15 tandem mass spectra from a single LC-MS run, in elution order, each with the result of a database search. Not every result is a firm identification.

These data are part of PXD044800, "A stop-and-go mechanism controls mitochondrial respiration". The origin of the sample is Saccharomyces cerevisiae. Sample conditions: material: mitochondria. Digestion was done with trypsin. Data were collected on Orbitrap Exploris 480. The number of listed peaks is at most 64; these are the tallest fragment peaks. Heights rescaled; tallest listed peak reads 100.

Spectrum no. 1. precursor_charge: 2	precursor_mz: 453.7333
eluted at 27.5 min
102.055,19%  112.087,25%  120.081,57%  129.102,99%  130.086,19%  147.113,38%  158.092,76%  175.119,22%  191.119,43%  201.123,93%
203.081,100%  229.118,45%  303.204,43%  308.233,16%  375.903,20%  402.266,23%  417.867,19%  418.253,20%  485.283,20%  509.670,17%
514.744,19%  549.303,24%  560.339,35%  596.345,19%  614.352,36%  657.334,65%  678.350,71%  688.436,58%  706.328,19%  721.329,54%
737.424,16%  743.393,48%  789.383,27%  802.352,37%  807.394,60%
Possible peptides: {"VEEM(ox)VK(fo)K": "good, 90%"}
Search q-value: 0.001 | Organism: Saccharomyces cerevisiae
Assignments: 147.113 y1, 303.204 y2, 402.266 y3, 549.303 y4, 678.350 y5, 807.394 y6, 229.118 b2, 129.102 y1-H2O, 130.086 y1-NH3, 614.352 y5-CH4SO, 743.393 y6-CH4SO, 789.383 y6-H2O, 201.123 a2, 102.055 Imm-E

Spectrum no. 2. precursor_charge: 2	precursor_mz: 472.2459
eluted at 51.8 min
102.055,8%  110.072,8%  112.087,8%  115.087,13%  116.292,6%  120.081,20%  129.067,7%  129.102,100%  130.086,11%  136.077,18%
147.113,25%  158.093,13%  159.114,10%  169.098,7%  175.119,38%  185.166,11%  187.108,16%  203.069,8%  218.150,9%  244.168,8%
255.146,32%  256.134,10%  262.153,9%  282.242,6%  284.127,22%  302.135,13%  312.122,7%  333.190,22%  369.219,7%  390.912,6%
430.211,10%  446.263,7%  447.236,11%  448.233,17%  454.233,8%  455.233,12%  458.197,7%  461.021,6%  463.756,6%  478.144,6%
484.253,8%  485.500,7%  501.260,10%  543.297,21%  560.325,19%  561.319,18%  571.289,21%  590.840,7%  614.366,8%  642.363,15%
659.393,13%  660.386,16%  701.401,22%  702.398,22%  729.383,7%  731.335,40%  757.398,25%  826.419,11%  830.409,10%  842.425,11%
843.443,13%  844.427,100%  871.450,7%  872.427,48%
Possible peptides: unknown

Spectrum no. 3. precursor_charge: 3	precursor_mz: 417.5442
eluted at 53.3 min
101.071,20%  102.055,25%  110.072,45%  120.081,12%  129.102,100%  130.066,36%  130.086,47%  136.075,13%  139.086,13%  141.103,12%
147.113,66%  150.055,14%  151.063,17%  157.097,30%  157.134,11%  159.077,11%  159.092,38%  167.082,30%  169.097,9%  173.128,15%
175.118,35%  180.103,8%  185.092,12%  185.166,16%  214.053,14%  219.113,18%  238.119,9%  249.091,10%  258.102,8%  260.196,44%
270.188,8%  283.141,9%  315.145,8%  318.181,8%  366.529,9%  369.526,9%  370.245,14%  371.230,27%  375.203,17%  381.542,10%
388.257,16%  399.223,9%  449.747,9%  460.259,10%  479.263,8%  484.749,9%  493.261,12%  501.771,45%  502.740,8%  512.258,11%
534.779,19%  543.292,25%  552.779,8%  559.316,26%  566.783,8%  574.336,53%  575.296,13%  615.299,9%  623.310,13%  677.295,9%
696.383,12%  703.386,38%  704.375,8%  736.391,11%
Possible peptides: {"TM(ox)NK(cam)EWQLK": "fair, 70%"}
Assignments: 147.113 y1, 260.196 y2, 388.257 y3, 574.336 y4, 703.386 y5, 501.771 y7++, 575.296 y8++, 249.091 b2, 677.295 b5, 129.102 y1-H2O, 130.086 y1-NH3, 370.245 y3-H2O, 371.230 y3-NH3, 493.261 y7-NH3++, 543.292 y8-CH4SO++, 566.783 y8-NH3++, 185.092 b2-CH4SO, 101.071 Imm-Q, 102.055 Imm-E, 159.092 Imm-W

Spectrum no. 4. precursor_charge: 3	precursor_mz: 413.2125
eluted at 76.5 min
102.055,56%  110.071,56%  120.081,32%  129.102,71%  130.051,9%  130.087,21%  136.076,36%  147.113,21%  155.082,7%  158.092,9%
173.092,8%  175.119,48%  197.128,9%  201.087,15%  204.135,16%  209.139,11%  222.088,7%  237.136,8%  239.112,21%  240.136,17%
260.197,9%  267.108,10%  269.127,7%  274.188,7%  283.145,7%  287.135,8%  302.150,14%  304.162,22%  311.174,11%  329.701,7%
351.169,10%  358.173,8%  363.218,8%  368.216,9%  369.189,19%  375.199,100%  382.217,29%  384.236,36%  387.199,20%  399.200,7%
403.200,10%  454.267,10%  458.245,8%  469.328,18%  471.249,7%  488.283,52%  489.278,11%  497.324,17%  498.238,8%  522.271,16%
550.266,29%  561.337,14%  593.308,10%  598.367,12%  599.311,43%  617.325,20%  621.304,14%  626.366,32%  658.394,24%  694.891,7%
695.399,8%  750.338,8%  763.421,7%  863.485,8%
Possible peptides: {"(pyro)-EKFYAELAER": "tentative, 50%"}
Assignments: 175.119 y1, 304.162 y2, 375.199 y3, 488.283 y4, 617.325 y5, 240.136 b2, 387.199 b3, 550.266 b4, 621.304 b5, 158.092 y1-NH3, 287.135 y2-NH3, 358.173 y3-NH3, 599.311 y5-H2O, 369.189 b3-H2O, 302.150 b5-H2O++, 522.271 a4, 593.308 a5, 173.092 internal-AE-CO, 201.087 internal-AE, 102.055 Imm-E, 120.081 Imm-F, 136.076 Imm-Y

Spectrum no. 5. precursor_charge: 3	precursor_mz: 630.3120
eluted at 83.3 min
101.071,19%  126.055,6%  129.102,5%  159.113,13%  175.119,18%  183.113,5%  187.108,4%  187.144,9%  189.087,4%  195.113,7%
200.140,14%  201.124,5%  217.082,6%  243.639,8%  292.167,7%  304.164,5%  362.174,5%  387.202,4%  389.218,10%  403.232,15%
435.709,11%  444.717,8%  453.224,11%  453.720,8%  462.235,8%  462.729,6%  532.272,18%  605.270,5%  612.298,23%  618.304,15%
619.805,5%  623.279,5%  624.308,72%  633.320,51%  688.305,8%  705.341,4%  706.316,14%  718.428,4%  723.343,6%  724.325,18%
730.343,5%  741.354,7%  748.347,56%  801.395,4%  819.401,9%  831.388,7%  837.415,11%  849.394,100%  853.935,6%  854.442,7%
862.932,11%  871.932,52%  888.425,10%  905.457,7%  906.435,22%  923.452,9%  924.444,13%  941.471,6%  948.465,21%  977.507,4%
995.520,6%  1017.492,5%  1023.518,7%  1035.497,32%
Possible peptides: none found

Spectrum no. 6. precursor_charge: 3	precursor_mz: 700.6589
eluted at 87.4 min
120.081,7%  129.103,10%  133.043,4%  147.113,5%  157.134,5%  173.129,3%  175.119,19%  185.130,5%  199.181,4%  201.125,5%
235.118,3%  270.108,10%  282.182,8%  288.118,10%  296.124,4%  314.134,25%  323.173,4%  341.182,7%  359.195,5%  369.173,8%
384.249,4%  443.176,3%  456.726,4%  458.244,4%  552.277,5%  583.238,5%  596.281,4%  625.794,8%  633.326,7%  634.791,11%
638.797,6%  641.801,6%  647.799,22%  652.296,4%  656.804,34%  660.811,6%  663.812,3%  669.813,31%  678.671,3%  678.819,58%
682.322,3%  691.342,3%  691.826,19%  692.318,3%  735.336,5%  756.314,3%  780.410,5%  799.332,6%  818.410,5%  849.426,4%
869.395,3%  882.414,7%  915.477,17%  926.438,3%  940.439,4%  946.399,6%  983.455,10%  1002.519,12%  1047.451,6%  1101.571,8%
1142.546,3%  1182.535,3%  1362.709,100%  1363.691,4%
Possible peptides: {"IAPHTIM(ox)C(cam)LTFM(diox)EQTMK": "speculative, 20%", "IAPHTIM(ox)C(cam)LTFMEQTM(diox)K": "speculative, 15%"}
Localization is not certain.
Assignments, taking the likeliest candidate: 147.113 y1, 799.332 y6, 946.399 y7, 1047.451 y8, 185.130 b2, 282.182 b3, 780.410 b7, 940.439 b8, 129.103 y1-H2O, 157.134 a2, 120.081 Imm-F, 133.043 Imm-C(cam)

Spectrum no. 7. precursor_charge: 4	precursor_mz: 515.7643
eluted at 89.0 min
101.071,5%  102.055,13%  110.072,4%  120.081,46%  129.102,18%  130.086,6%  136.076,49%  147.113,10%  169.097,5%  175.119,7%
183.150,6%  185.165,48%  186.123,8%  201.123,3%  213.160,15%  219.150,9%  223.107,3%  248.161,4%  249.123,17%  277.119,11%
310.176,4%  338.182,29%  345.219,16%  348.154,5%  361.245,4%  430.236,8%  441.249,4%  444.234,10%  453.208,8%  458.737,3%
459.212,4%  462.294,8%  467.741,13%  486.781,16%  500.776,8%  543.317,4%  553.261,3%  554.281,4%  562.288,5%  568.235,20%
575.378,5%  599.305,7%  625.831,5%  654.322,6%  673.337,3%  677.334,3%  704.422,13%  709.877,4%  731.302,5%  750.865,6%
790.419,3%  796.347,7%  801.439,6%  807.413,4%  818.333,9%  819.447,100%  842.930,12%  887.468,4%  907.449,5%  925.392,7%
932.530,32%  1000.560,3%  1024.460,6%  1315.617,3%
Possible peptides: {"VFEALK(cam)YKVENEDQYK": "fair, 65%", "VFEALKYK(cam)VENEDQYK": "speculative, 10%"}
Localization is not certain.
Assignments, taking the likeliest candidate: 147.113 y1, 310.176 y2, 553.261 y4, 796.347 y6, 925.392 y7, 1024.460 y8, 1315.617 y10, 750.865 y11++, 807.413 y12++, 842.930 y13++, 562.288 y13+++, 907.449 y14++, 654.322 y15+++, 129.102 y1-H2O, 130.086 y1-NH3, 219.150 a2, 348.154 internal-FEA, 101.071 Imm-Q, 102.055 Imm-E, 120.081 Imm-F, 136.076 Imm-Y

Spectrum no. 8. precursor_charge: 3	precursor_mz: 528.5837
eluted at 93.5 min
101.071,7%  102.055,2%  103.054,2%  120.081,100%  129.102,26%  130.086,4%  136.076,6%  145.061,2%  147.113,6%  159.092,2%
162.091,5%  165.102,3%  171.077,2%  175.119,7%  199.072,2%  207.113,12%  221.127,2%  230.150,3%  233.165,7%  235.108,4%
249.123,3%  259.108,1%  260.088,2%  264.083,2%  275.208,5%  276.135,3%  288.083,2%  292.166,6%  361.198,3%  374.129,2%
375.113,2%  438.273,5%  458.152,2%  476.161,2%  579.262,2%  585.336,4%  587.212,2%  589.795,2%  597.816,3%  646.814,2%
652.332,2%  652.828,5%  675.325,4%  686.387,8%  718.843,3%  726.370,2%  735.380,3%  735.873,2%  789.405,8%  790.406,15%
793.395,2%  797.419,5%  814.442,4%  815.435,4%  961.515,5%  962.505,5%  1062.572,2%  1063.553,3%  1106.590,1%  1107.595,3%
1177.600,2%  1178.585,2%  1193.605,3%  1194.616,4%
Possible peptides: {"FSGNDTFQ(deam)TFYKK": "good, 85%", "FSGN(deam)DTFQTFYKK": "speculative, 10%"}
Localization is not certain.
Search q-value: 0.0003 | Organism: Saccharomyces cerevisiae
Assignments, taking the likeliest candidate: 147.113 y1, 275.208 y2, 438.273 y3, 585.336 y4, 686.387 y5, 815.435 y6, 962.505 y7, 1063.553 y8, 1178.585 y9, 589.795 y9++, 646.814 y10++, 675.325 y11++, 718.843 y12++, 235.108 b2, 129.102 y1-H2O, 130.086 y1-NH3, 797.419 y6-H2O, 207.113 a2, 145.061 internal-SG, 221.127 internal-TF-CO, 249.123 internal-TF, 292.166 internal-YK, 374.129 internal-SGND, 120.081 Imm-F, 136.076 Imm-Y

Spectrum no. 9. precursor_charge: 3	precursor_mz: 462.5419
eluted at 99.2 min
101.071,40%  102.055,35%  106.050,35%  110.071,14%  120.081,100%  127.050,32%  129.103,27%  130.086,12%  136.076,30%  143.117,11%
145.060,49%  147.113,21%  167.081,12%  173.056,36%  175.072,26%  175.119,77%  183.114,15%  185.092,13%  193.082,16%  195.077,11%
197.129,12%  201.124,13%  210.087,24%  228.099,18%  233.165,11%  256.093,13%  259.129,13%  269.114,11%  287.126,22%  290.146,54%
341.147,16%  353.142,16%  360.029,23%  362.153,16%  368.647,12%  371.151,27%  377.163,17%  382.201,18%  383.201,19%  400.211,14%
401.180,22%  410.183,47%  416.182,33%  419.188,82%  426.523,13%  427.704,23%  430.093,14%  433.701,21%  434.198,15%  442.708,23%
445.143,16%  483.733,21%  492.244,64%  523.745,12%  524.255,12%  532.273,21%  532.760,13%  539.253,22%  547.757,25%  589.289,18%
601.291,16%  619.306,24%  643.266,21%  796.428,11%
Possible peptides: no reliable match

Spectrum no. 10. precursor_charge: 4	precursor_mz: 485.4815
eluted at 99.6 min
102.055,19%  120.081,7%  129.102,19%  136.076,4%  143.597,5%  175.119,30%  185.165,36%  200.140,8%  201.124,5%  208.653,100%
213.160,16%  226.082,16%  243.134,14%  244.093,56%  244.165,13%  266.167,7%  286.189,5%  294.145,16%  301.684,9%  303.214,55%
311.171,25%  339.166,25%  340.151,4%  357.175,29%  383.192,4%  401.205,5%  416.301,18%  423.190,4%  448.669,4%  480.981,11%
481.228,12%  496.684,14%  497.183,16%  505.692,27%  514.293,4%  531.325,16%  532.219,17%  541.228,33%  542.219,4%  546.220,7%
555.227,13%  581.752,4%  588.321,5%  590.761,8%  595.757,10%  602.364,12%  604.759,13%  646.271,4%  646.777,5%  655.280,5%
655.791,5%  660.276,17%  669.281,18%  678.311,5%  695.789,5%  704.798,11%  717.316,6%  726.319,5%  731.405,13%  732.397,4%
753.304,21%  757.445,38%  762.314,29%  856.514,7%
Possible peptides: {"ENLEVSGENVVEADLKR with a calcium ion in place of two protons (+37.947 Da) (unlocalised)": "good, 90%"}
Organism: Saccharomyces cerevisiae
Assignments: 175.119 y1, 303.214 y2, 416.301 y3, 208.653 y3++, 531.325 y4, 266.167 y4++, 602.364 y5, 301.684 y5++, 731.405 y6, 244.093 b2, 357.175 b3, 286.189 y2-NH3, 143.597 y2-NH3++, 200.140 y3-NH3++, 514.293 y4-NH3, 226.082 b2-H2O, 339.166 b3-H2O, 340.151 b3-NH3, 102.055 a1, 480.981 parent-H2O++++, 481.228 parent-NH3++++, 243.134 internal-LE

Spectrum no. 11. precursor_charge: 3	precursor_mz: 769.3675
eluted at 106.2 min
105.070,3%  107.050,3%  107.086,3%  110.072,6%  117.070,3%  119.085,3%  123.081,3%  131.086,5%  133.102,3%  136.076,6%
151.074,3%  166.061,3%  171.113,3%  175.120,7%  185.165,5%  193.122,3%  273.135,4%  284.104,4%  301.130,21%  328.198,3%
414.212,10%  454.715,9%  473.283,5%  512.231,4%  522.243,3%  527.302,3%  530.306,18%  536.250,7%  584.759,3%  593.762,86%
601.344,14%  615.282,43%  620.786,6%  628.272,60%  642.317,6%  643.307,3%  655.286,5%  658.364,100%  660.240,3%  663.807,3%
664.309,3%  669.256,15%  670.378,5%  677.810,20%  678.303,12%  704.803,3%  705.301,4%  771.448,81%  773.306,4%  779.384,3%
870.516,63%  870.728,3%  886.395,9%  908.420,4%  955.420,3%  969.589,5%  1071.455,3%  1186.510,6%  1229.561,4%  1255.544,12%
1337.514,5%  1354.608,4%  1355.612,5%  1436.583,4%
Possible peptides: no peptide assigned

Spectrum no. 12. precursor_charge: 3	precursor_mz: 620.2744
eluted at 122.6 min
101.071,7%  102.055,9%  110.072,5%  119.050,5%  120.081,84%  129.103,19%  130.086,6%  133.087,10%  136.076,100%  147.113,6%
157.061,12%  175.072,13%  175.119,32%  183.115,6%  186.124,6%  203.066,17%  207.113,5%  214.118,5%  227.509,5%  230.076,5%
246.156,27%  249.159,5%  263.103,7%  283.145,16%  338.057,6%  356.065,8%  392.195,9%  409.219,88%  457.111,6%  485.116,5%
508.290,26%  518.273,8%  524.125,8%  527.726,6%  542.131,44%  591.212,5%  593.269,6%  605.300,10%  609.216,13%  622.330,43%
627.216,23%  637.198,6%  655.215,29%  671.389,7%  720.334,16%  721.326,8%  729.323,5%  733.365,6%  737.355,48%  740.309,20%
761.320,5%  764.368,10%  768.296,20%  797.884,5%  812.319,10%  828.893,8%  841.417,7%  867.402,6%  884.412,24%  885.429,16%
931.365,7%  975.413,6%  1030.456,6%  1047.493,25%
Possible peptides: {"SDEETLIYFDNVYAR, carrying an aluminium ion in place of three protons (+23.958 Da) at an undetermined site": "good, 90%"}
Organism: Saccharomyces cerevisiae
Assignments: 175.119 y1, 246.156 y2, 409.219 y3, 508.290 y4, 622.330 y5, 737.355 y6, 884.412 y7, 1047.493 y8, 764.368 y12++, 828.893 y13++, 203.066 b2, 485.116 b4, 812.319 b7, 392.195 y3-NH3, 605.300 y5-NH3, 720.334 y6-NH3, 867.402 y7-NH3, 1030.456 y8-NH3, 175.072 a2, 457.111 a4, 186.124 internal-NV-CO, 214.118 internal-NV, 230.076 internal-DN, 263.103 internal-FD, 102.055 Imm-E, 120.081 Imm-F, 136.076 Imm-Y

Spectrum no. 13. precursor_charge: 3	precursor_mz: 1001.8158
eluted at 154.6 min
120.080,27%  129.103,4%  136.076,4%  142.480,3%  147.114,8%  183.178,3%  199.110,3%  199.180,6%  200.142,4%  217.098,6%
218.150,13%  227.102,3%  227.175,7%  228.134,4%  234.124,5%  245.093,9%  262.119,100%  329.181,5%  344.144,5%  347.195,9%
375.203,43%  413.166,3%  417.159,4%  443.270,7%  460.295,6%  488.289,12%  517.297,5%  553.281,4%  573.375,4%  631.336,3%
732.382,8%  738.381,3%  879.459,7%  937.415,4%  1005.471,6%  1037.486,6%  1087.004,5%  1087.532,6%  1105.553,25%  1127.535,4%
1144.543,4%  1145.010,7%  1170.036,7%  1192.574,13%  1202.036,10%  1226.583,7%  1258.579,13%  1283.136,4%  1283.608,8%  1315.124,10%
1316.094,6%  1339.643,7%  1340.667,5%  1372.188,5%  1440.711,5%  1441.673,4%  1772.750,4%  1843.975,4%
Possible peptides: none found

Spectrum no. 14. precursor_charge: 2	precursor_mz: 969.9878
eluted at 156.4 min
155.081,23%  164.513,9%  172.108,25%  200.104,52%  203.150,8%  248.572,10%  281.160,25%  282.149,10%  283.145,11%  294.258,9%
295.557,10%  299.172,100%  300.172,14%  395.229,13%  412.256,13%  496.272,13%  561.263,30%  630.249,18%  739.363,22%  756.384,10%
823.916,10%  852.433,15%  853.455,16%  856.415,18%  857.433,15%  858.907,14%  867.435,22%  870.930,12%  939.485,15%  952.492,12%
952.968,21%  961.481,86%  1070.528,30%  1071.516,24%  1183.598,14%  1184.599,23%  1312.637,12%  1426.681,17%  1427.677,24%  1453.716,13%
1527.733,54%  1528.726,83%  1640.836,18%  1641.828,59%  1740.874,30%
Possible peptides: no peptide assigned

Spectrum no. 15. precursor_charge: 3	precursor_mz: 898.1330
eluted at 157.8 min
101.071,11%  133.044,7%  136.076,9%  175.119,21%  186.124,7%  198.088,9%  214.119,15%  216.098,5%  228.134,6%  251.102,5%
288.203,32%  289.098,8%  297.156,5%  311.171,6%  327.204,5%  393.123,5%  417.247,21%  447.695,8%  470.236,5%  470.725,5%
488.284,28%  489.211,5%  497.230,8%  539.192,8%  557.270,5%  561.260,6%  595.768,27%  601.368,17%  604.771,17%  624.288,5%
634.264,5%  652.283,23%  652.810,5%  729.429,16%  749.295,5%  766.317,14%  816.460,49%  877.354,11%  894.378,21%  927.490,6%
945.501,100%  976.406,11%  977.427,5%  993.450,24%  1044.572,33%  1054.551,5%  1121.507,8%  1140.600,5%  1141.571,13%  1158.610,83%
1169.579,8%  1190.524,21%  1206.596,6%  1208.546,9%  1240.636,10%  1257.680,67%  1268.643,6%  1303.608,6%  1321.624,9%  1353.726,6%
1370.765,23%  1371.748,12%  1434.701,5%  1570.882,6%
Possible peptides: no reliable match